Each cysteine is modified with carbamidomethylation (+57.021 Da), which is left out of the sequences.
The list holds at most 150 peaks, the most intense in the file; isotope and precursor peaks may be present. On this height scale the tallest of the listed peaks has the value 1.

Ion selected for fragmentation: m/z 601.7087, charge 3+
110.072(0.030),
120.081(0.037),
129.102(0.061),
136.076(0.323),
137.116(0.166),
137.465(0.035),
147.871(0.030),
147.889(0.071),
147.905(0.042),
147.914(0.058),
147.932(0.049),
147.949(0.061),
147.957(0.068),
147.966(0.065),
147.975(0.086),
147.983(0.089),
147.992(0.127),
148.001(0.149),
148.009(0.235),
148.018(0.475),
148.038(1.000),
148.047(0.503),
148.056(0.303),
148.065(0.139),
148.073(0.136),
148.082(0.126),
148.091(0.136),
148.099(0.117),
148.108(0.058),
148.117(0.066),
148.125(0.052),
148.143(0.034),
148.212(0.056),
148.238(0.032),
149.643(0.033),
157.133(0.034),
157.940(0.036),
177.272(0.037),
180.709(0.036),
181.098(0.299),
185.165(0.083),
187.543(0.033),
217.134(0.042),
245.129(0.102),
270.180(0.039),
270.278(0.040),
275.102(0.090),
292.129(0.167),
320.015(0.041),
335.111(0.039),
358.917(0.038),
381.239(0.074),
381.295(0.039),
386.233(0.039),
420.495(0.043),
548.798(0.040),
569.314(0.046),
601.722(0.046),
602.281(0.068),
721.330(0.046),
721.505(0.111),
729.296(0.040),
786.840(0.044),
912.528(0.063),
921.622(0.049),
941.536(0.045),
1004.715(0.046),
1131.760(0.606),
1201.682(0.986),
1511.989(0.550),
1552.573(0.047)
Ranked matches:
  YQPFK[Label:13C(6)15N(2)]PLSIGGIIILK[Label:13C(6)15N(2)] | 0.40
Peaks accounted for:
- immonium F, 120.08
- immonium Y, 136.08
- y1-H2O, 137.12
- b2-NH3, 275.10
- b2, 292.13
- internal-PFK[Label:13C(6)15N(2)], 381.24
- y3, 381.30
- y7, 721.51
- y9, 921.62
- y11, 1131.76
- y14, 1511.99

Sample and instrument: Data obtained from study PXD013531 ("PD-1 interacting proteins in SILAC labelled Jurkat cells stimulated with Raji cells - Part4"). This sample is of Homo sapiens origin. Jurkat-PD-1-OST cells mixed with SILAC heavy (Lys8/Arg10) Raji cells plus SEE, lysed in n-dodecyl-β-maltoside, Strep-Tactin affinity purification, trypsin digestion; Orbitrap Fusion Lumos HCD data-dependent acquisition. Recorded for this sample: strain: Jurkat T cells with heavy-labelled Raji B cells; material: PD-1-OST affinity-purified complexes from cell lysate; extract: Strep-Tactin affinity purification. Digestion was done with trypsin. MS/MS acquired on Orbitrap Fusion Lumos. The software merged each recognised isotope cluster into one peak at charge 1.